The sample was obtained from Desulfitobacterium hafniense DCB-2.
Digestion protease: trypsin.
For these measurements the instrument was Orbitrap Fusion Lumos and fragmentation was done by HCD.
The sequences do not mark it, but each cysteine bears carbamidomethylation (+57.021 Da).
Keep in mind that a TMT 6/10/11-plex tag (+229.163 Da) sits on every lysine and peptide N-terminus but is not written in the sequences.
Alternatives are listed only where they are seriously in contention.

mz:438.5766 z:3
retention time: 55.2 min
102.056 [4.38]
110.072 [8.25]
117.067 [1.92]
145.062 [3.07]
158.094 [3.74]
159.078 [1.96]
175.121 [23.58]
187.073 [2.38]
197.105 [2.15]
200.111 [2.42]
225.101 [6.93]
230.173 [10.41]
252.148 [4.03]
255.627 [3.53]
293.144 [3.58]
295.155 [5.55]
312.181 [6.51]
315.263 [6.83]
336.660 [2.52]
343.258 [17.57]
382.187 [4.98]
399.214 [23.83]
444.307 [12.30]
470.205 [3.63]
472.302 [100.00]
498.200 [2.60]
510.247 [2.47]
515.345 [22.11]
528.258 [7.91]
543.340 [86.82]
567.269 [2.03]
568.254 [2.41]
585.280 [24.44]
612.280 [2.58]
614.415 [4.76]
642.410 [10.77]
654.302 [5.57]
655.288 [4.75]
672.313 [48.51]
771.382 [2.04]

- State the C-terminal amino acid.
  R, arginine.

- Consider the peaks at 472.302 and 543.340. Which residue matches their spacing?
  The spacing of 71.038 matches alanine (A), whose residue mass is 71.037.

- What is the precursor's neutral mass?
  The neutral mass is 1312.708 Da, from (m/z − 1.00728) × 3.

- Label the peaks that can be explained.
  175.121 [y1+ +R]; 312.181 [y2+ +H]; 399.214 [y3+ +S]; 200.111 [y3++]; 528.258 [y4+ +E]; 585.280 [y5+ +G]; 293.144 [y5++]; 672.313 [y6+ +S]; 336.660 [y6++]; 771.382 [y7+ +V]; 343.258 [b1+ +L]; 472.302 [b2+ +Q(+0.98)]; 543.340 [b3+ +A]; 642.410 [b4+ +V]; 158.094 [y1-NH3+]; 295.155 [y2-NH3+]; 382.187 [y3-NH3+]; 510.247 [y4-H2O+]; 255.627 [y4-H2O++]; 567.269 [y5-H2O+]; 568.254 [y5-NH3+]; 654.302 [y6-H2O+]; 655.288 [y6-NH3+]; 315.263 [a1+]; 444.307 [a2+]; 515.345 [a3+]; 614.415 [a4+]; 117.067 [int(SG-CO)]; 145.062 [int(SG)]; 159.078 [int(GE-CO)]; 187.073 [int(GE)]; 197.105 [int(SH-CO)]; 225.101 [int(SH)]; 102.056 [imm. E]; 110.072 [imm. H]; 230.173 [intact tag]

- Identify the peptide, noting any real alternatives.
  LQ(+0.98)AVSGESHR (prob. 99%)

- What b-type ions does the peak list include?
  b1, b2, b3 and b4.

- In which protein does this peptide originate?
  LUD domain-containing protein (Dhaf_3084, B8G046), residues 15 to 24.

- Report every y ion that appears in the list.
  y1, y2, y3, y4, y5, y6 and y7.